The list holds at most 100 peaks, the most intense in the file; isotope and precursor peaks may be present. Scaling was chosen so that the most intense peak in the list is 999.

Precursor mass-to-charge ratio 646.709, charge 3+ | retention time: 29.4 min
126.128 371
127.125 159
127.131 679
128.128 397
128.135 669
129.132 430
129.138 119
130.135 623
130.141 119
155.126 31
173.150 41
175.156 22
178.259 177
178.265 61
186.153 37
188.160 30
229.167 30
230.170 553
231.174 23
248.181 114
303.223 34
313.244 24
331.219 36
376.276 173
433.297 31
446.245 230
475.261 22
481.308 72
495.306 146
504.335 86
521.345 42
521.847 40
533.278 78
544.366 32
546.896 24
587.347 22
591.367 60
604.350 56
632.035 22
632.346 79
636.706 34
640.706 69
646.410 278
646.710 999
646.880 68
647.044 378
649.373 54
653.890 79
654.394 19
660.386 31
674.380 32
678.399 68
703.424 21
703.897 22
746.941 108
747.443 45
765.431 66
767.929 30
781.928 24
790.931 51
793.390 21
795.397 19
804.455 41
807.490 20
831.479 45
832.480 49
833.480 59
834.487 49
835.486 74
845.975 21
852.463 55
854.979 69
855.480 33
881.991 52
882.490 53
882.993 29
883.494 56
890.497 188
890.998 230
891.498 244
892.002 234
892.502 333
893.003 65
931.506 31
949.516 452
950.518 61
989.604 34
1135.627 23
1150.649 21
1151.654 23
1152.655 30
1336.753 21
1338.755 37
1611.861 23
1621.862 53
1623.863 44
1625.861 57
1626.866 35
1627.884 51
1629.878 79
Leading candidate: (+229.16)-TDSVK(+229.16)PSSSSQK(+229.16) - secure
Chemical formula: C74[13C]12H147N18[15N]3O28; Theoretical neutral mass: 1937.1038 Da; Intensity explained: 67%; Bonds covered: 11 of 11; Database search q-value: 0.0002; Source protein: E3 ubiquitin-protein ligase RBBP6 (Rbbp6, A0A9J7FVJ3); Neutral mass: 1937.105 Da
Assigned peaks: 126.128 reporter; 127.125 reporter; 127.131 reporter; 128.128 reporter; 128.135 reporter; 129.132 reporter; 129.138 reporter; 130.135 reporter; 130.141 reporter; 230.170 intact tag; 231.174 intact tag M+1; 303.223 a1; 331.219 b1; 376.276 y1; 446.245 b2; 475.261 y7 2+; 495.306 b5 2+; 504.335 y2; 533.278 b3; 544.366 SVK(+229.16) internal; 587.347 b7 2+; 591.367 y3; 604.350 a4; 632.346 b4; 640.706 precursor-H2O 3+; 646.710 precursor 3+; 647.044 precursor 3+ M+1; 653.890 y8 2+; 654.394 y8 2+ M+1; 660.386 y4-H2O; 674.380 b9 2+; 678.399 y4; 703.424 y9 2+; 746.941 y10 2+; 747.443 y10 2+ M+1; 765.431 y5; 781.928 b11 2+; 804.455 y11 2+; 852.463 y6; 931.506 y7-H2O; 949.516 y7; 950.518 y7 M+1; 989.604 b5

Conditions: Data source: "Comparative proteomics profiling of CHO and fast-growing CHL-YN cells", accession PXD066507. The sample material stems from Cricetulus griseus. Sample details: tmt channels: CHO-K1-IgG cells, CHL-YN-IgG cells, lung tissue (triplicates); fraction: 12. Enzyme: trypsin. Fragment spectra were generated by HCD and measured on Orbitrap Fusion Lumos.